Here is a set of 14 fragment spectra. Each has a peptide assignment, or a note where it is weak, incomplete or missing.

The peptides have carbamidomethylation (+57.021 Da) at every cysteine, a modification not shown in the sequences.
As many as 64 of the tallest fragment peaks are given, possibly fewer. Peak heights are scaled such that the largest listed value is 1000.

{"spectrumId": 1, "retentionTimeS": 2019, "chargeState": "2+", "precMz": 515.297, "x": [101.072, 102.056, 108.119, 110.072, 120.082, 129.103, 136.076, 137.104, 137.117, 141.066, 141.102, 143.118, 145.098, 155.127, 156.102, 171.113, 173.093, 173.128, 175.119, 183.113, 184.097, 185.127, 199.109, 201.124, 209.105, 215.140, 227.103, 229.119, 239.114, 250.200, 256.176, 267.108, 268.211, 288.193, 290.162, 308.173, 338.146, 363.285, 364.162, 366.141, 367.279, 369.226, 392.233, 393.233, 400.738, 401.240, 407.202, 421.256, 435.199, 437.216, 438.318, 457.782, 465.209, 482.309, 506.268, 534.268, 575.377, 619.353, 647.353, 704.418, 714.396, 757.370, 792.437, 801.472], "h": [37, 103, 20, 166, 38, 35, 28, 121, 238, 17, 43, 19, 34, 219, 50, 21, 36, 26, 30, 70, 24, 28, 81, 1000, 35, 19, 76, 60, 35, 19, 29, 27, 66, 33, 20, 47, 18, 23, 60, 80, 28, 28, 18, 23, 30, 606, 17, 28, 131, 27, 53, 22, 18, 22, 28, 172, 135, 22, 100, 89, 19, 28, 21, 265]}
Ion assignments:
- 155.127: y1 +K[Label:13C(6)15N(2)]
- 268.211: y2 +L
- 367.279: y3 +V
- 438.318: y4 +A
- 575.377: y5 +H
- 288.193: y5 2+
- 704.418: y6 +E
- 801.472: y7 +P
- 401.240: y7 2+
- 457.782: y8 2+ +L
- 229.119: b2 +DL
- 137.117: y1-H2O
- 250.200: y2-H2O
- 392.233: y7-H2O 2+
- 201.124: a2
- 143.118: AV-CO internal
- 171.113: AV internal
- 199.109: PE-CO internal
- 209.105: HA internal
- 227.103: PE internal
- 239.114: EH-CO internal
- 267.108: EH internal
- 308.173: HAV internal
- 338.146: EHA internal
- 364.162: PEH internal
- 421.256: HAVL internal
- 435.199: PEHA internal
- 437.216: EHAV internal
- 534.268: PEHAV internal
- 647.353: PEHAVL internal
- 102.056: immonium E
- 110.072: immonium H
Suggested sequence: DLPEHAVLK[Label:13C(6)15N(2)]
Assignment confidence: confident
Also possible: none found
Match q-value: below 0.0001

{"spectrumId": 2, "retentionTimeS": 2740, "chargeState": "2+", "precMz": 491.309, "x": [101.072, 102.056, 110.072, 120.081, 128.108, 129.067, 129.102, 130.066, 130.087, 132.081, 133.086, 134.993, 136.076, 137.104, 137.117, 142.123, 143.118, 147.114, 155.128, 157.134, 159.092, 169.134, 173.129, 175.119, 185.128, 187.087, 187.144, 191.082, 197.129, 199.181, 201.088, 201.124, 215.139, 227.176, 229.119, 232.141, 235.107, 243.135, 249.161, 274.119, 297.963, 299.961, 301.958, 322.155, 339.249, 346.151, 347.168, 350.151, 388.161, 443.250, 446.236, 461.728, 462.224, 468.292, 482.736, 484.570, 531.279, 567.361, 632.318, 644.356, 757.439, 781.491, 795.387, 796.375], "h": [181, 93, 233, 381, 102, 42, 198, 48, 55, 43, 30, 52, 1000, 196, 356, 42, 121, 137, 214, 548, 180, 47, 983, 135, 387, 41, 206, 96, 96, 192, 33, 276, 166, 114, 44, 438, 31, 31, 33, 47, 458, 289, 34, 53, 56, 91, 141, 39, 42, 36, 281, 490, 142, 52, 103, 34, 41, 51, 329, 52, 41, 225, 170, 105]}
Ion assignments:
- 155.128: y1 +K[Label:13C(6)15N(2)]
- 339.249: y3 +AI
- 468.292: y4 +E
- 567.361: y5 +V
- 781.491: y7 +TL
- 201.124: b2 +TV
- 137.117: y1-H2O
- 173.129: a2
- 102.056: immonium E
Suggested sequence: TVTLVEAIK[Label:13C(6)15N(2)]
Assignment confidence: likely
Also possible: none found

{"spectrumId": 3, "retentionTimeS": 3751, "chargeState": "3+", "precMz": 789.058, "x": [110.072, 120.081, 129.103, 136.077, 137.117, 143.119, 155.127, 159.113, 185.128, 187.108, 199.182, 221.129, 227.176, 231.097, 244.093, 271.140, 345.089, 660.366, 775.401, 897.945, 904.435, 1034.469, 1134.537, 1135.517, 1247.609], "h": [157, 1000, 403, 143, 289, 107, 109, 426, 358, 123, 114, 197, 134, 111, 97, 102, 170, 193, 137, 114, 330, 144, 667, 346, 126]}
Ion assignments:
- 185.128: y1 +R[Label:13C(6)15N(4)]
- 660.366: y5
- 775.401: y6 +D
- 904.435: y7 +E
- 1134.537: y9 +TE
- 1247.609: y10 +I
- 187.108: b2 +SV
- 159.113: a2
- 231.097: TE internal
- 244.093: NE internal
- 120.081: immonium F
- 136.077: immonium Y
Suggested sequence: SVNESLNNLFITEEDYQALR[Label:13C(6)15N(4)]
Assignment confidence: probable
Also possible: none found
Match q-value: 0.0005

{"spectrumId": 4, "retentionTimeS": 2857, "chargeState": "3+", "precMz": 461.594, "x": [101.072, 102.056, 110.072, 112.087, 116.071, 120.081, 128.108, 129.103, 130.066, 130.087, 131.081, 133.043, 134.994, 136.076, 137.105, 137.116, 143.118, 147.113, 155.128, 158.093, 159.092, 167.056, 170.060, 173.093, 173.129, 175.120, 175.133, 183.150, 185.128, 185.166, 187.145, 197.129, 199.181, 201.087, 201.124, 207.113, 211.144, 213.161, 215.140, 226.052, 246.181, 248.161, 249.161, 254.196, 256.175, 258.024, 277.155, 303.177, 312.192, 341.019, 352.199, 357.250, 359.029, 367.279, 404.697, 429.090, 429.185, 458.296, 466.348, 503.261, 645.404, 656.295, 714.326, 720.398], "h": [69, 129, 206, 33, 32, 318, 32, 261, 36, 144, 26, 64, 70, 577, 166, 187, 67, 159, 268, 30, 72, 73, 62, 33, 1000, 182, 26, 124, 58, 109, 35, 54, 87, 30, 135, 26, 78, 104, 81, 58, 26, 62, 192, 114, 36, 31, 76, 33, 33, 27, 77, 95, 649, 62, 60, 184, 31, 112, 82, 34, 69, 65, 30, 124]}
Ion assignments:
- 155.128: y1 +K[Label:13C(6)15N(2)]
- 254.196: y2 +V
- 367.279: y3 +L
- 466.348: y4 +V
- 215.140: b2 +TL
- 352.199: b3 +H
- 137.116: y1-H2O
- 197.129: b2-H2O
- 187.145: a2
- 102.056: immonium E
- 110.072: immonium H
- 133.043: immonium C(cam)
- 136.076: immonium Y
Suggested sequence: TLHYECIVLVK[Label:13C(6)15N(2)]
Assignment confidence: likely
Also possible: none found

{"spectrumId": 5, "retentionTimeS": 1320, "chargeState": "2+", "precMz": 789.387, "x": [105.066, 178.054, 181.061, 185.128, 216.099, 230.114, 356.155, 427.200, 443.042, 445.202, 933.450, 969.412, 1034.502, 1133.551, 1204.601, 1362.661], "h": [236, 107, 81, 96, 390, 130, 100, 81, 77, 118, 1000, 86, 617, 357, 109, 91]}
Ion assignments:
- 185.128: y1 +R[Label:13C(6)15N(4)]
- 933.450: y9
- 1034.502: y10 +T
- 1133.551: y11 +V
- 1204.601: y12 +A
- 1362.661: y14 +SA
- 216.099: b2 +SQ
- 445.202: b5 +SAA
- 356.155: b4-H2O
- 427.200: b5-H2O
- 230.114: SAA internal
Suggested sequence: SQSAAVTPSSTTSSTR[Label:13C(6)15N(4)]
Assignment confidence: probable
Also possible: none found
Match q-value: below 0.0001

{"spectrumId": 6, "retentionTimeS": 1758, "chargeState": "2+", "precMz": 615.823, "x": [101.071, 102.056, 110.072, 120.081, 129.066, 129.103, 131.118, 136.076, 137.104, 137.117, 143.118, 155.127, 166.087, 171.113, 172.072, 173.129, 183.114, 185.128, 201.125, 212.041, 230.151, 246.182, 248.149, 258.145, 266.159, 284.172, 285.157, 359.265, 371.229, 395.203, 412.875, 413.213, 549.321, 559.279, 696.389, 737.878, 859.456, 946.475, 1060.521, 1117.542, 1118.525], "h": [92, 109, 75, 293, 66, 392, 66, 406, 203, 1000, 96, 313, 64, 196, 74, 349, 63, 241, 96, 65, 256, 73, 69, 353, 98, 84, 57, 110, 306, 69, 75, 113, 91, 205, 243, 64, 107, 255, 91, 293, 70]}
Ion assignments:
- 155.127: y1 +K[Label:13C(6)15N(2)]
- 284.172: y2 +E
- 413.213: y3 +E
- 549.321: y4 +K[Label:13C(6)15N(2)]
- 696.389: y5 +F
- 859.456: y6 +Y
- 946.475: y7 +S
- 1060.521: y8 +N
- 1117.542: y9 +G
- 559.279: y9 2+
- 171.113: b2 +IG
- 285.157: b3 +N
- 137.117: y1-H2O
- 266.159: y2-H2O
- 395.203: y3-H2O
- 143.118: a2
- 172.072: GN internal
- 102.056: immonium E
- 120.081: immonium F
- 136.076: immonium Y
Suggested sequence: IGNSYFK[Label:13C(6)15N(2)]EEK[Label:13C(6)15N(2)]
Assignment confidence: confident
Also possible: none found
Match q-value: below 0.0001

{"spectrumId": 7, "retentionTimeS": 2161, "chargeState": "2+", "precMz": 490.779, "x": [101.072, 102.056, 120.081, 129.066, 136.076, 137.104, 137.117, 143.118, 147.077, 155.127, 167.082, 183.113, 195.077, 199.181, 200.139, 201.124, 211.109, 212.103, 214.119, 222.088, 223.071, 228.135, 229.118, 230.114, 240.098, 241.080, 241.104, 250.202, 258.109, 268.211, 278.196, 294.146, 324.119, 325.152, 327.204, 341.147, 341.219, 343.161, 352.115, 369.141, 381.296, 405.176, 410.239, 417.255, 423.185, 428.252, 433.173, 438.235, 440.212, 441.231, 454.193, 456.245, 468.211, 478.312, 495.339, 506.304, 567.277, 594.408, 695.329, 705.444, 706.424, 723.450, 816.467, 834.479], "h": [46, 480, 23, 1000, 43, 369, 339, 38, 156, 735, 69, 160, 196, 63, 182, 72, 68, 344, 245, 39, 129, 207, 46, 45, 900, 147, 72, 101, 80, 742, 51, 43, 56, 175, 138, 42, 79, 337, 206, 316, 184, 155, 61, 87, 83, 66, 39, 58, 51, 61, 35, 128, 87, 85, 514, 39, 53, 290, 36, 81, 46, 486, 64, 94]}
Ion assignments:
- 155.127: y1 +K[Label:13C(6)15N(2)]
- 268.211: y2 +L
- 381.296: y3 +I
- 495.339: y4 +N
- 594.408: y5 +V
- 723.450: y6 +E
- 258.109: b2 +EQ
- 137.117: y1-H2O
- 250.202: y2-H2O
- 478.312: y4-NH3
- 705.444: y6-H2O
- 706.424: y6-NH3
- 834.479: y7-NH3
- 417.255: y7-H2O 2+
- 240.098: b2-H2O
- 241.080: b2-NH3
- 369.141: b3-H2O
- 468.211: b4-H2O
- 102.056: a1
- 230.114: a2
- 200.139: NI-CO internal
- 201.124: EV-CO internal
- 211.109: EV-H2O internal
- 214.119: VN internal
- 228.135: NI internal
- 229.118: EV internal
- 325.152: EVN-H2O internal
- 327.204: VNI internal
- 341.219: NIL internal
- 343.161: EVN internal
- 456.245: EVNI internal
- 101.072: immonium Q
- 241.104: b2-H2O isotope
Suggested sequence: EQEVNILK[Label:13C(6)15N(2)]
Assignment confidence: confident
Also possible: none found
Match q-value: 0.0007

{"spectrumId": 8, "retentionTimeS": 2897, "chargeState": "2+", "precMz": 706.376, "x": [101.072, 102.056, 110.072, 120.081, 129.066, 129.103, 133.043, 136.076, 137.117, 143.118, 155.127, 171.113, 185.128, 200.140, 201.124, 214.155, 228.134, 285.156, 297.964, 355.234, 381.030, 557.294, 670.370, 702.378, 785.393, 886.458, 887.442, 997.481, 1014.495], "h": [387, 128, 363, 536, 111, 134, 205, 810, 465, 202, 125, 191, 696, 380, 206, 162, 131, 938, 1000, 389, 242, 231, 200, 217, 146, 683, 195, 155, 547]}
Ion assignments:
- 185.128: y1 +R[Label:13C(6)15N(4)]
- 355.234: y3 +GL
- 557.294: y5 +SD
- 670.370: y6 +L
- 785.393: y7 +D
- 886.458: y8 +T
- 1014.495: y9 +Q
- 171.113: b2 +IG
- 285.156: b3 +N
- 997.481: y9-NH3
- 143.118: a2
- 200.140: NL-CO internal
- 201.124: LS internal
- 228.134: NL internal
- 101.072: immonium Q
Suggested sequence: IGNLQTDLSDGLR[Label:13C(6)15N(4)]
Assignment confidence: confident
Also possible: none found
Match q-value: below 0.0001

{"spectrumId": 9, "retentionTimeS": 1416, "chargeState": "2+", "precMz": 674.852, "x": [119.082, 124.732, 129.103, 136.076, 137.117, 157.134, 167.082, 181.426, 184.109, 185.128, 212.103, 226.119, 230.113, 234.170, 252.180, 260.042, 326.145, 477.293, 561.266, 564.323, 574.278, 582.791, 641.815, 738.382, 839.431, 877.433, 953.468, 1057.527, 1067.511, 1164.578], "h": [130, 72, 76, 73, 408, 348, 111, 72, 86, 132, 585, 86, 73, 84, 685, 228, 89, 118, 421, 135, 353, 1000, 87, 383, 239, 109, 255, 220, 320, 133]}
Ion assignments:
- 252.180: y2 +PK[Label:13C(6)15N(2)]
- 477.293: y4 +PQ
- 564.323: y5 +S
- 738.382: y7 +SS
- 839.431: y8 +T
- 953.468: y9 +N
- 1067.511: y10 +N
- 1164.578: y11 +P
- 582.791: y11 2+
- 185.128: b2 +AL
- 137.117: y1-H2O
- 234.170: y2-H2O
- 574.278: y11-NH3 2+
- 157.134: a2
- 184.109: PN-CO internal
- 212.103: PN internal
- 226.119: PQ internal
- 326.145: PNN internal
Suggested sequence: ALPNNTSSSPQPK[Label:13C(6)15N(2)]
Assignment confidence: confident
Also possible: none found
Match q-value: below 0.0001

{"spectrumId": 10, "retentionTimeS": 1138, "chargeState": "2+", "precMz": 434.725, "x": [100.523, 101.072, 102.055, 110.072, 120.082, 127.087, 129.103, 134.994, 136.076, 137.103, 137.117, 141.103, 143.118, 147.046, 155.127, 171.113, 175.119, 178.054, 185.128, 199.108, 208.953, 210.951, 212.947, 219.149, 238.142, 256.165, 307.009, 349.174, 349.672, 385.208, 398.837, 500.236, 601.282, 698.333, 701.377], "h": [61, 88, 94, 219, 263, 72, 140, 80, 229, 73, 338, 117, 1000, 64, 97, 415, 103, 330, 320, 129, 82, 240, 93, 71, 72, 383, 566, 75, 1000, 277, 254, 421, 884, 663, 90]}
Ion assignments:
- 185.128: y1 +R[Label:13C(6)15N(4)]
- 256.165: y2 +A
- 385.208: y3 +E
- 500.236: y4 +D
- 601.282: y5 +T
- 698.333: y6 +P
- 349.672: y6 2+
- 171.113: b2 +AV
- 143.118: a2
- 199.108: PT internal
- 102.055: immonium E
Suggested sequence: AVPTDEAR[Label:13C(6)15N(4)]
Assignment confidence: confident
Also possible: none found
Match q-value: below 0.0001

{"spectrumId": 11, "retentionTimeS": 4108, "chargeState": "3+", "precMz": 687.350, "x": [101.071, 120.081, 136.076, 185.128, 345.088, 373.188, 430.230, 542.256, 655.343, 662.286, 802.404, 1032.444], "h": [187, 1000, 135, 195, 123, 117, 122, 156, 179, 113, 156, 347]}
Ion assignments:
- 185.128: y1 +R[Label:13C(6)15N(4)]
- 542.256: y4 +QND
- 1032.444: y8
- 430.230: b4
- 655.343: b6 +PQ
- 802.404: b7 +F
- 373.188: PQF internal
- 101.071: immonium Q
- 120.081: immonium F
Suggested sequence: TTQVPQFILDDFIQNDR[Label:13C(6)15N(4)]
Assignment confidence: probable
Also possible: none found
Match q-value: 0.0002

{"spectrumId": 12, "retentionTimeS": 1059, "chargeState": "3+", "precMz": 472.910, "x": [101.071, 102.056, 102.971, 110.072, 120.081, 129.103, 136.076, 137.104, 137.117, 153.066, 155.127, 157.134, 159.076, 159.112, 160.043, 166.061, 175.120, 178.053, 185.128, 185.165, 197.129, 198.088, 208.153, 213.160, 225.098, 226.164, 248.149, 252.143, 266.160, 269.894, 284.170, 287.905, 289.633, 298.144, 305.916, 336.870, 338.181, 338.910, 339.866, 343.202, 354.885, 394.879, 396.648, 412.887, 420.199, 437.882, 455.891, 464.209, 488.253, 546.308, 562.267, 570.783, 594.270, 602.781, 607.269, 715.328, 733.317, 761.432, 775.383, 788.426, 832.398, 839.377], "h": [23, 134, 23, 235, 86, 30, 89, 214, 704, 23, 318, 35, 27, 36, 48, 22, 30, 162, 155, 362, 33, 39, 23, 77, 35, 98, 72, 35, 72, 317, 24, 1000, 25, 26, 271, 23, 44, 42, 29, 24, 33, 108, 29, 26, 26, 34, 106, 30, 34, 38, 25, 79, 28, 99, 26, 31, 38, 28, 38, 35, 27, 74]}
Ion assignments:
- 155.127: y1 +K[Label:13C(6)15N(2)]
- 226.164: y2 +A
- 839.377: y7
- 420.199: y7 2+
- 488.253: y8 2+ +K[Label:13C(6)15N(2)]
- 602.781: y10 2+ +ND
- 213.160: b2 +VI
- 137.117: y1-H2O
- 208.153: y2-H2O
- 775.383: y7-CH4SO
- 570.783: y10-CH4SO 2+
- 594.270: y10-NH3 2+
- 185.165: a2
- 110.072: immonium H
Suggested sequence: VINDK[Label:13C(6)15N(2)]HDDVM[Oxidation]AK[Label:13C(6)15N(2)]
Assignment confidence: possible
Also possible: none found

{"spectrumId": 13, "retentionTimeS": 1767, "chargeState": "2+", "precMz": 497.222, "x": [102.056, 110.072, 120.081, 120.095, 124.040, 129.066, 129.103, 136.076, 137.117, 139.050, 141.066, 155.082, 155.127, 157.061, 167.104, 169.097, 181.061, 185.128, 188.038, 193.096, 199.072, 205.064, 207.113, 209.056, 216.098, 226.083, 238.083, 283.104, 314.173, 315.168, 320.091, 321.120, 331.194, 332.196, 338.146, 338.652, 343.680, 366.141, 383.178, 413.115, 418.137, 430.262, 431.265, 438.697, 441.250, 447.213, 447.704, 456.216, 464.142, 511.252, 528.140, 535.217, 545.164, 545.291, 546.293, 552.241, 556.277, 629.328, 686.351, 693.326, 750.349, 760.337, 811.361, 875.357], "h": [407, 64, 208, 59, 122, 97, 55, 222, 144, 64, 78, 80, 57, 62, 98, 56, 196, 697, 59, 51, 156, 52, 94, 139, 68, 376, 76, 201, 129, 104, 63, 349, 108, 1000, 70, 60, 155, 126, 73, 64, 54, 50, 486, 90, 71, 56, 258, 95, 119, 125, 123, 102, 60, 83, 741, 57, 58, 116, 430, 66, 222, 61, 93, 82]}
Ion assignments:
- 185.128: y1 +R[Label:13C(6)15N(4)]
- 332.196: y2 +F
- 431.265: y3 +V
- 546.293: y4 +D
- 693.326: y5 +M[Oxidation]
- 750.349: y6 +G
- 315.168: y2-NH3
- 629.328: y5-CH4SO
- 338.652: y5-NH3 2+
- 686.351: y6-CH4SO
- 226.083: b2-H2O
- 283.104: b3-H2O
- 545.164: b5-H2O
- 102.056: a1
- 216.098: a2
- 205.064: GM[Oxidation] internal
- 320.091: GM[Oxidation]D internal
- 120.081: immonium F
Suggested sequence: ENGM[Oxidation]DVFR[Label:13C(6)15N(4)]
Assignment confidence: confident
Also possible: none found
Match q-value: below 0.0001

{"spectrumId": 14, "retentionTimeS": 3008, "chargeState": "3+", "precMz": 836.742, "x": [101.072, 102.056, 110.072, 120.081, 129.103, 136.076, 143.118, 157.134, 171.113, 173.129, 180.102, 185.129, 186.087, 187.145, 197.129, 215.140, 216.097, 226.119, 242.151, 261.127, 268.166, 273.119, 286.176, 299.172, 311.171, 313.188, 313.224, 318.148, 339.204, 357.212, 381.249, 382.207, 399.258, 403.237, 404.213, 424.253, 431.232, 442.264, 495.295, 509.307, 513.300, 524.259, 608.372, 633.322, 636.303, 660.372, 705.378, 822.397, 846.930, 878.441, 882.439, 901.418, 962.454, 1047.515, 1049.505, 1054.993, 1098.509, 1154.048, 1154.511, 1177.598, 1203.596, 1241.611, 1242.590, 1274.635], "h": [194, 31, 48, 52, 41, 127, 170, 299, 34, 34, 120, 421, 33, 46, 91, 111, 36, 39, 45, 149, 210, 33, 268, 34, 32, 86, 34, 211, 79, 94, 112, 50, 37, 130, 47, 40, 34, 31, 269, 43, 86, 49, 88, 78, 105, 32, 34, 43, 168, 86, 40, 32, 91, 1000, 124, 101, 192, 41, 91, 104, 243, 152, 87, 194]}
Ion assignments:
- 660.372: y5
- 633.322: y10 2+
- 846.930: y15 2+
- 882.439: y16 2+ +A
- 962.454: y17 2+ +C
- 1054.993: y19 2+ +GQ
- 1098.509: y20 2+ +S
- 185.129: b2 +AL
- 313.188: b3 +Q
- 901.418: y7-NH3
- 382.207: b4-H2O
- 1154.048: b22-NH3 2+
- 157.134: a2
- 273.119: QSG internal
- 101.072: immonium Q
- 102.056: immonium E
- 120.081: immonium F
Suggested sequence: ALQSGQCAGAALDVFTEEPPR[Label:13C(6)15N(4)]DR[Label:13C(6)15N(4)]
Assignment confidence: probable
Also possible: none found
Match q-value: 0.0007

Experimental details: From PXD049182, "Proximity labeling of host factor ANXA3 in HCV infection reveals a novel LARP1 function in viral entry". The sample: organism: Homo sapiens; hepatitis C virus; strain: Huh7.5; material: cell lysate streptavidin pull-down; extract: biotinylated proteins, streptavidin enrichment, in-gel trypsin digest. The peptides come from proteins digested with trypsin. Spectra were recorded on Q Exactive using HCD fragmentation.